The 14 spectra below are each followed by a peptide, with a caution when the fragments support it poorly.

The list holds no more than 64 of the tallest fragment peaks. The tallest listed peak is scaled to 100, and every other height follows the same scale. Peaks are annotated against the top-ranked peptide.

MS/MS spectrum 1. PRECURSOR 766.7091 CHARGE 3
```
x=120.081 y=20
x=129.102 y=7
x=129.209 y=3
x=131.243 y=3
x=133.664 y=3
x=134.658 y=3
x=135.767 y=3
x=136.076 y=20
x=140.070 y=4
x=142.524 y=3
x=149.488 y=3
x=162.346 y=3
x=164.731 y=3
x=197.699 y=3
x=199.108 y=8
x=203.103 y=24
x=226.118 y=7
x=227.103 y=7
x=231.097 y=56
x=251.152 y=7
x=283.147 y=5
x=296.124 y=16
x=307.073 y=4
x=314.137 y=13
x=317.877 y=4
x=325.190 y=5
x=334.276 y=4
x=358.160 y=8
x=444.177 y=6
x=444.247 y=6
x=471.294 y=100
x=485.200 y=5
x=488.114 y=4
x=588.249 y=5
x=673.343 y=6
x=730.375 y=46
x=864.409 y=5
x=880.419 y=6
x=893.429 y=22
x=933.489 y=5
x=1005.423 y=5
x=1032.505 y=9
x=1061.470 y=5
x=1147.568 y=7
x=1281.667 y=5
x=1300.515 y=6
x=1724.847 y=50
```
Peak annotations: 471.294 = y5 | 673.343 = y7 | 730.375 = y8 | 893.429 = y9 | 231.097 = b2 | 588.249 = b5 | 129.102 = y1-18 | 203.103 = a2 | 226.118 = int. PGA | 358.160 = int. IED | 444.247 = int. DIKS | 120.081 = imm(F) | 136.076 = imm(Y)
Ranking: {"TEIEDIKSDLNFYGSDPGAVK": 0.90}
Share of listed intensity explained: 60%

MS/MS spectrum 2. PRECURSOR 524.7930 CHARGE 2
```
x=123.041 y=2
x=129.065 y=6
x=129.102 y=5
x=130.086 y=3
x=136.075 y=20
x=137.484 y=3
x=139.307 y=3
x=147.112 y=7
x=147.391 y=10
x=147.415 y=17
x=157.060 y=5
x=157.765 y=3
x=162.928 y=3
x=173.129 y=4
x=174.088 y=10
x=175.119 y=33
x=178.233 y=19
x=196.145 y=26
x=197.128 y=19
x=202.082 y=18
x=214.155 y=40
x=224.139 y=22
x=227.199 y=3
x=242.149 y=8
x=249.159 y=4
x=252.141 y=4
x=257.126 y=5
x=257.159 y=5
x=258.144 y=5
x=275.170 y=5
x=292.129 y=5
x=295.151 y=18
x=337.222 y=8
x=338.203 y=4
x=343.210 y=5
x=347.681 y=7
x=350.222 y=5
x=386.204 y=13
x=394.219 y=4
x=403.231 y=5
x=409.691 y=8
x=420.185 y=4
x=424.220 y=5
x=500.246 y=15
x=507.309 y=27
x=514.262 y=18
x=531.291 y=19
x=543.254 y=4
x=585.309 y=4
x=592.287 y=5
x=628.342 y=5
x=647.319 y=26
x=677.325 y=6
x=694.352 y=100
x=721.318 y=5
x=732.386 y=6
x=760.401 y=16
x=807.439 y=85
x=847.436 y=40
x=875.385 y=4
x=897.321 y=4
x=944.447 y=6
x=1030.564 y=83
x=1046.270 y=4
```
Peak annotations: 147.112 = y1 | 275.170 = y2 | 403.231 = y3 | 531.291 = y4 | 694.352 = y5 | 347.681 = y5^2+ | 807.439 = y6 | 242.149 = b2 | 129.102 = y1-18 | 130.086 = y1-17 | 257.159 = y2-18 | 258.144 = y2-17 | 386.204 = y3-17 | 514.262 = y4-17 | 677.325 = y5-17 | 224.139 = b2-18 | 337.222 = b3-18 | 338.203 = b3-17 | 628.342 = b5-18 | 214.155 = a2 | 257.126 = int. QQ | 292.129 = int. YQ | 136.075 = imm(Y)
Ranking: {"QIIYQQQK": 0.99}
Share of listed intensity explained: 45%

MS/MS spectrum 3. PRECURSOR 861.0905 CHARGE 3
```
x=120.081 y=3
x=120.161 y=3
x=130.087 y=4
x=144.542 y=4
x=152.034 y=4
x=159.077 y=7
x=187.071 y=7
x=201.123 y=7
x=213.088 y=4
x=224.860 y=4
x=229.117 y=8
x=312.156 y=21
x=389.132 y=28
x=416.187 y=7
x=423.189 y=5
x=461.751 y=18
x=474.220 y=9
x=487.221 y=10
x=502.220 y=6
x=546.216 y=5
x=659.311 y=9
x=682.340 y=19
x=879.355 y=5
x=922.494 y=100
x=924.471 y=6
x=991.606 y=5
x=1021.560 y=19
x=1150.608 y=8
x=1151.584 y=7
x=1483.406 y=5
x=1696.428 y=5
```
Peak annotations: 922.494 = y8 | 461.751 = y8^2+ | 1021.560 = y9 | 1150.608 = y10 | 187.071 = b2 | 389.132 = b4 | 502.220 = b5 | 130.087 = y1-17 | 159.077 = a2 | 474.220 = a5 | 201.123 = int. DI-28 | 213.088 = int. PD | 229.117 = int. DI | 312.156 = int. PVD | 682.340 = int. PVDLQE | 120.081 = imm(F)
Ranking: {"DASDIFTEPVDLQEVPDYSTIVK": 0.90}
Share of listed intensity explained: 76%

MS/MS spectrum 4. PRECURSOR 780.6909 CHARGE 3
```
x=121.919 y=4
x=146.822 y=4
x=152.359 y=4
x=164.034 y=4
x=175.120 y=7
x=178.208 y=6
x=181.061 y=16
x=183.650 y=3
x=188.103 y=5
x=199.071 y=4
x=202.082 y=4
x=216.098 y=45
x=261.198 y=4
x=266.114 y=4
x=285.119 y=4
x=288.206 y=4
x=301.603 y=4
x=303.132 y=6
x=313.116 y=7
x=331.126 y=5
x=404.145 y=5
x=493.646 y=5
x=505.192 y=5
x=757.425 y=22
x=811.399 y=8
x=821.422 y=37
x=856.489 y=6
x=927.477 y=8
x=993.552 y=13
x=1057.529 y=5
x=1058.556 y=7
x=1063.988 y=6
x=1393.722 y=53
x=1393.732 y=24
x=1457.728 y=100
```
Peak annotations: 175.120 = y1 | 288.206 = y2 | 821.422 = y7 | 1057.529 = y9 | 1457.728 = y13 | 216.098 = b2 | 303.132 = b3 | 757.425 = y7-64 | 856.489 = y8-64 | 993.552 = y9-64 | 1393.732 = y13-64 | 199.071 = b2-17 | 285.119 = b3-18 | 188.103 = a2 | 202.082 = int. SN | 313.116 = int. NDT-18 | 331.126 = int. NDT | 404.145 = int. SSND
Ranking: {"SQSSNDTYPTAMHVSVAM(ox)ELR": 0.90}
Share of listed intensity explained: 68%

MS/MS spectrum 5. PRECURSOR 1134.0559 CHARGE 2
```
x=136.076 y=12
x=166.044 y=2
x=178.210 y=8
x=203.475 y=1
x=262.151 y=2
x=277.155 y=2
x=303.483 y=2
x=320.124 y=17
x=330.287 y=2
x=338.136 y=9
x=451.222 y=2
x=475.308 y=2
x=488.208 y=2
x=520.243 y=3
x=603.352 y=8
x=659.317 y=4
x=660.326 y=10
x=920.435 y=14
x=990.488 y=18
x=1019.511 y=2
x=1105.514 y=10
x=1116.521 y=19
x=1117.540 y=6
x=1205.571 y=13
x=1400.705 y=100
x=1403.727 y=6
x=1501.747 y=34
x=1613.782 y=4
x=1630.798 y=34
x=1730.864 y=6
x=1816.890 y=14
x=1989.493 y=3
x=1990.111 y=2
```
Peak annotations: 262.151 = y2 | 603.352 = y5 | 990.488 = y9 | 1105.514 = y10 | 1400.705 = y13 | 1501.747 = y14 | 1630.798 = y15 | 1816.890 = y17 | 338.136 = b3 | 451.222 = b4 | 1613.782 = y15-17 | 320.124 = b3-18 | 520.243 = b5-18 | 277.155 = int. YL | 136.076 = imm(Y)
Ranking: {"SSYLSVETPVVDNASDELVSR": 0.90}
Share of listed intensity explained: 72%

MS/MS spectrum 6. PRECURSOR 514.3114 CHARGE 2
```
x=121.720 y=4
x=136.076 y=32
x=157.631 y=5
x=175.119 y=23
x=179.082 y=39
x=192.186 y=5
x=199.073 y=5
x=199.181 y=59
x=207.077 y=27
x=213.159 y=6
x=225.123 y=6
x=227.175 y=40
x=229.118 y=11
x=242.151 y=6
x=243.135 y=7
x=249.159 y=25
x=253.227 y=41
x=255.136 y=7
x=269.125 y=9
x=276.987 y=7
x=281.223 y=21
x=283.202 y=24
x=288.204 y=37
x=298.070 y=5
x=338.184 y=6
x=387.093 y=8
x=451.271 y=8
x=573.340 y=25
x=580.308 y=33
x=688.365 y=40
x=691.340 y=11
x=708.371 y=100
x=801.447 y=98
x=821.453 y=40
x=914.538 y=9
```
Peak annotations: 175.119 = y1 | 288.204 = y2 | 573.340 = y5 | 688.365 = y6 | 801.447 = y7 | 914.538 = y8 | 227.175 = b2 | 199.181 = a2 | 229.118 = int. LD
Ranking: {"ILLDGIDIR": 0.99}
Share of listed intensity explained: 41%

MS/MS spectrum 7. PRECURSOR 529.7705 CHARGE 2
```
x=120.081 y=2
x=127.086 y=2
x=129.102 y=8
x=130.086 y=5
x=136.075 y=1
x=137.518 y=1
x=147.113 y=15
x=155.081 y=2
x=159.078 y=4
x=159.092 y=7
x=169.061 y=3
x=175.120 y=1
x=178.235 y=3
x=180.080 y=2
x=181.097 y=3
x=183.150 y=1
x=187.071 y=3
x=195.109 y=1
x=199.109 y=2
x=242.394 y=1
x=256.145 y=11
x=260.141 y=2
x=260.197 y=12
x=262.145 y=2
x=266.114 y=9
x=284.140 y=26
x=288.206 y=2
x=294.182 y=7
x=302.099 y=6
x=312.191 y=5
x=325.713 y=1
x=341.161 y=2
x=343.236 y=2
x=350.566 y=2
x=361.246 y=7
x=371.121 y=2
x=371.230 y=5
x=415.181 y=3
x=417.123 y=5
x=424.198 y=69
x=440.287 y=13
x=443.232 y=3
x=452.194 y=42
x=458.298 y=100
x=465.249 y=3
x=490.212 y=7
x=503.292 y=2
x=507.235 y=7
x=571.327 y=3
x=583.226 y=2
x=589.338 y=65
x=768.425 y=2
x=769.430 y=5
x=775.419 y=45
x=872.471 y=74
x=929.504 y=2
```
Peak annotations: 147.113 = y1 | 260.197 = y2 | 361.246 = y3 | 458.298 = y4 | 589.338 = y5 | 775.419 = y6 | 872.471 = y7 | 465.249 = y8^2+ | 187.071 = b2 | 129.102 = y1-18 | 130.086 = y1-17 | 343.236 = y3-18 | 440.287 = y4-18 | 571.327 = y5-18 | 169.061 = b2-18 | 266.114 = b3-18 | 452.194 = b4-18 | 159.078 = a2 | 127.086 = int. GP-28 | 155.081 = int. GP | 181.097 = int. PT-18 | 199.109 = int. PT | 256.145 = int. PW-28 | 284.140 = int. PW | 294.182 = int. PTL-18 | 312.191 = int. PTL | 341.161 = int. GPW | 415.181 = int. PWM | 443.232 = int. MPTL | 159.092 = imm(W)
Ranking: {"EGPWMPTLK": 0.99}
Share of listed intensity explained: 78%

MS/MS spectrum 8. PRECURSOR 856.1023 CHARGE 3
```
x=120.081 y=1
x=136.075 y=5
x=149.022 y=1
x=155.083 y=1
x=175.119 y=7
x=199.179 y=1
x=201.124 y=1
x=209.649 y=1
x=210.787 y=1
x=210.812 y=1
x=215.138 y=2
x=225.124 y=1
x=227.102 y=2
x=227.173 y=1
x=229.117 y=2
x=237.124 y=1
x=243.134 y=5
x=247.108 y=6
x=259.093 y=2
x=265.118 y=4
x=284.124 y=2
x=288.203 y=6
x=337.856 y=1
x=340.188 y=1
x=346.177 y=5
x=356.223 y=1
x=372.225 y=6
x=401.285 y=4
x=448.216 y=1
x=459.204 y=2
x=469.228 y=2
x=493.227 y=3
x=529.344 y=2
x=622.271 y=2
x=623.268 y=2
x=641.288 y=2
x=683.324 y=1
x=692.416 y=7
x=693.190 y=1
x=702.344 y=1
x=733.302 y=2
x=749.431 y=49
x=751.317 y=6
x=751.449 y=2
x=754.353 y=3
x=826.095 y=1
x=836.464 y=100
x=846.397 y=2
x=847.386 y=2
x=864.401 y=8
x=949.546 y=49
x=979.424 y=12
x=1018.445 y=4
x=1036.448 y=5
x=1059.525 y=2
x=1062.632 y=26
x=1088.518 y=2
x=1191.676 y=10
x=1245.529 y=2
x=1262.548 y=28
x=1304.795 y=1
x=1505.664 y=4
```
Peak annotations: 175.119 = y1 | 288.203 = y2 | 401.285 = y3 | 529.344 = y4 | 692.416 = y5 | 749.431 = y6 | 836.464 = y7 | 949.546 = y8 | 1062.632 = y9 | 1191.676 = y10 | 265.118 = b2 | 493.227 = b4 | 622.271 = b5 | 751.317 = b6 | 864.401 = b7 | 979.424 = b8 | 1036.448 = b9 | 1262.548 = b11 | 247.108 = b2-18 | 346.177 = b3-18 | 733.302 = b6-18 | 1018.445 = b9-18 | 237.124 = a2 | 155.083 = int. GP | 201.124 = int. TV | 215.138 = int. EL-28 | 225.124 = int. EL-18 | 227.102 = int. PE | 229.117 = int. VE | 243.134 = int. EL | 259.093 = int. EE | 284.124 = int. GPE | 340.188 = int. PEI | 469.228 = int. PEIE | 136.075 = imm(Y)
Ranking: {"YTVEEELDGPEIELLSGYQLLR": 0.99}
Share of listed intensity explained: 88%

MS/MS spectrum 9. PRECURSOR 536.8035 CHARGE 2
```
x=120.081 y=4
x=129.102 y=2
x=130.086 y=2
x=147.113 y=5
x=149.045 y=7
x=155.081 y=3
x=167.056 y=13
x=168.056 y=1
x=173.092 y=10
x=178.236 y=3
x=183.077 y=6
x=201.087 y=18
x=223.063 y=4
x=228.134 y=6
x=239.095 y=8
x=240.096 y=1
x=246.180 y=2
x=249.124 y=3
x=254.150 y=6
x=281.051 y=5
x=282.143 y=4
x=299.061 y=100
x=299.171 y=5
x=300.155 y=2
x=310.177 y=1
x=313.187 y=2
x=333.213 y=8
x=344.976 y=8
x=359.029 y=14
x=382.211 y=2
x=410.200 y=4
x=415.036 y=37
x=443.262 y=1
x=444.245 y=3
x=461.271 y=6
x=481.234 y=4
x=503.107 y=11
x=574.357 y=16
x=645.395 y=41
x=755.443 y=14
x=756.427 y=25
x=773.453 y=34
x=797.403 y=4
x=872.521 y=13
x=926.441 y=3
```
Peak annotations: 147.113 = y1 | 246.180 = y2 | 333.213 = y3 | 461.271 = y4 | 574.357 = y5 | 645.395 = y6 | 773.453 = y7 | 872.521 = y8 | 201.087 = b2 | 300.155 = b3 | 129.102 = y1-18 | 130.086 = y1-17 | 443.262 = y4-18 | 444.245 = y4-17 | 755.443 = y7-18 | 756.427 = y7-17 | 183.077 = b2-18 | 282.143 = b3-18 | 410.200 = b4-18 | 173.092 = a2 | 228.134 = int. VQ | 299.171 = int. AVQ | 313.187 = int. QAL
Ranking: {"EAVQALQSVK": 0.99}
Share of listed intensity explained: 48%

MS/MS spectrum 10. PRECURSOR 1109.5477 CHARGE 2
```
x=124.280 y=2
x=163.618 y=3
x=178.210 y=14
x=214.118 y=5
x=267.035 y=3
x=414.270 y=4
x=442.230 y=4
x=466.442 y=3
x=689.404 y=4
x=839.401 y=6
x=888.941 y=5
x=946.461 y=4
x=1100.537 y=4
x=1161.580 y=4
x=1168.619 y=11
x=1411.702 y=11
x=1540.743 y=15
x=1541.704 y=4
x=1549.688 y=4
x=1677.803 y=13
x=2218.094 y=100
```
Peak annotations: 1411.702 = b13 | 1540.743 = b14 | 1677.803 = b15 | 839.401 = b15^2+ | 1100.537 = parent-18^2+ | 2218.094 = parent
Ranking: {"APSEEILQEMGLLEHQHTR": 0.60, "something else": 0.40}

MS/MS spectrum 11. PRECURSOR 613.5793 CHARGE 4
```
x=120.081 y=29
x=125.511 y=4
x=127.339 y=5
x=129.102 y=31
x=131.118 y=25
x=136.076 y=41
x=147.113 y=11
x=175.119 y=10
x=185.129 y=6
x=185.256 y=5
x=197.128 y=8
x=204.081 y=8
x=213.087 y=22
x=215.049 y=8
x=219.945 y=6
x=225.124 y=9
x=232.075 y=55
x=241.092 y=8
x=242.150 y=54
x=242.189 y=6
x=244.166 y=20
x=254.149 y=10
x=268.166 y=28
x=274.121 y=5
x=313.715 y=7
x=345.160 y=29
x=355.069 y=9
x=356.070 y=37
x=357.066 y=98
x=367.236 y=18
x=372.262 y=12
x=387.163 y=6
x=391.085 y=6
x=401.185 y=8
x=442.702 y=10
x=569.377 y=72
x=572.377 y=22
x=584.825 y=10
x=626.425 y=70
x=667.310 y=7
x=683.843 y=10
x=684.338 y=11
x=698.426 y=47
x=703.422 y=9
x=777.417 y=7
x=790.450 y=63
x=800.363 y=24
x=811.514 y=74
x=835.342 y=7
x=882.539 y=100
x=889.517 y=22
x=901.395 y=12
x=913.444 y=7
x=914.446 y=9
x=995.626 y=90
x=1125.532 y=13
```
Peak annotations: 147.113 = y1 | 244.166 = y2 | 372.262 = y3 | 572.377 = y5 | 703.422 = y6 | 790.450 = y7 | 889.517 = y8 | 242.150 = b2 | 683.843 = b12^2+ | 129.102 = y1-18 | 225.124 = b2-17
Ranking: {"LQLSM(ox)ESIHVPDPVVSMSIKPK": 0.90}
Share of listed intensity explained: 20%

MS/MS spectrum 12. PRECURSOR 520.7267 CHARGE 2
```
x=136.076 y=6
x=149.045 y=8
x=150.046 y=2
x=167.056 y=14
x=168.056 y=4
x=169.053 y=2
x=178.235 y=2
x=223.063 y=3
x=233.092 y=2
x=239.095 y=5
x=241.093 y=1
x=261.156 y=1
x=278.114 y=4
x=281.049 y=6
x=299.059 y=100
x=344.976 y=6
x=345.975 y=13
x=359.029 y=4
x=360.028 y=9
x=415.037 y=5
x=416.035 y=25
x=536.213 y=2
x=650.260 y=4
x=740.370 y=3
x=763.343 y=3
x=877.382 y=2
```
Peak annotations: 261.156 = y2 | 536.213 = y4 | 650.260 = y5 | 763.343 = y6 | 877.382 = y7 | 278.114 = b2 | 136.076 = imm(Y)
Ranking: {"YNINC(cam)DNK": 0.90}
Share of listed intensity explained: 9%

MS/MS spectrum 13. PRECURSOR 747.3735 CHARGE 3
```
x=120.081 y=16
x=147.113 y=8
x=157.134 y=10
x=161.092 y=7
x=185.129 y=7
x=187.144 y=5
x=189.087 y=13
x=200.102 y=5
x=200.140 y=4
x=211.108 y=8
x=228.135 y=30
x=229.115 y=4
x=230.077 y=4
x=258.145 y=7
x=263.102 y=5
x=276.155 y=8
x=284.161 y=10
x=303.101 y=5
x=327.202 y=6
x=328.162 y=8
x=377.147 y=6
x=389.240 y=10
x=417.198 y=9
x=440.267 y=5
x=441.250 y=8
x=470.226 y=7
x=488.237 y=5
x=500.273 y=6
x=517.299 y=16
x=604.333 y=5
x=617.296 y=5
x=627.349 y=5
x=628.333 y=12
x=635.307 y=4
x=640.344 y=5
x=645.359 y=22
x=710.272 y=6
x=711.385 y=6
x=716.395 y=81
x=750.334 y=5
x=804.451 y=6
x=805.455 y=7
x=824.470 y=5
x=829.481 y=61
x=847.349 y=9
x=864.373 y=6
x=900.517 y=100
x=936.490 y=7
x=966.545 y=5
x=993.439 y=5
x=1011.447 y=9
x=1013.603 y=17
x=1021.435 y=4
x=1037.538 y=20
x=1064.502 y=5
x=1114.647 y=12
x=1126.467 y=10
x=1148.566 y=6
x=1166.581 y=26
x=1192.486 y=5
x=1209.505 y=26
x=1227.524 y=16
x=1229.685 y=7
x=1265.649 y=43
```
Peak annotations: 147.113 = y1 | 276.155 = y2 | 389.240 = y3 | 517.299 = y4 | 645.359 = y5 | 716.395 = y6 | 829.481 = y7 | 900.517 = y8 | 1013.603 = y9 | 1114.647 = y10 | 1229.685 = y11 | 189.087 = b2 | 417.198 = b4 | 488.237 = b5 | 635.307 = b6 | 750.334 = b7 | 864.373 = b8 | 1011.447 = b9 | 1126.467 = b10 | 1227.524 = b11 | 258.145 = y2-18 | 500.273 = y4-17 | 627.349 = y5-18 | 628.333 = y5-17 | 284.161 = b3-18 | 470.226 = b5-18 | 617.296 = b6-18 | 847.349 = b8-17 | 993.439 = b9-18 | 1209.505 = b11-18 | 161.092 = a2 | 157.134 = int. IA-28 | 185.129 = int. IA | 200.102 = int. AQ | 230.077 = int. DN | 263.102 = int. FD | 328.162 = int. AQQ | 377.147 = int. FDN | 441.250 = int. LAQQ | 120.081 = imm(F)
Ranking: {"TSIDAFDNFDTIALAQQLEK": 0.99}
Share of listed intensity explained: 72%

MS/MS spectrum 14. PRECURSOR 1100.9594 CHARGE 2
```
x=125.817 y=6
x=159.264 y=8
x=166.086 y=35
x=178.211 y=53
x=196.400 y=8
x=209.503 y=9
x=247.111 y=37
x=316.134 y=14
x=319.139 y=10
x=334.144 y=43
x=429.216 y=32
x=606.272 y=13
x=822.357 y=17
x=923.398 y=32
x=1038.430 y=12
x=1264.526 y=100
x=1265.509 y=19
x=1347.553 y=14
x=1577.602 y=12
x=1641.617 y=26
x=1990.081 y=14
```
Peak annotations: 606.272 = y5 | 822.357 = y7 | 923.398 = y8 | 1038.430 = y9 | 1264.526 = y11 | 1641.617 = y14 | 247.111 = b2 | 334.144 = b3 | 1347.553 = y12-64 | 316.134 = b3-18 | 429.216 = b4-18
Ranking: {"VM(ox)SLLDDM(ox)PEDTSETDENK": 0.90}
Share of listed intensity explained: 66%

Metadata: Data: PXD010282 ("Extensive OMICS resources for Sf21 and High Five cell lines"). Species in the dataset: Spodoptera frugiperda and Trichoplusia ni. Enzymatic digestion was performed using trypsin. Where isotope peaks gave a fragment's charge, it was converted to its singly charged m/z.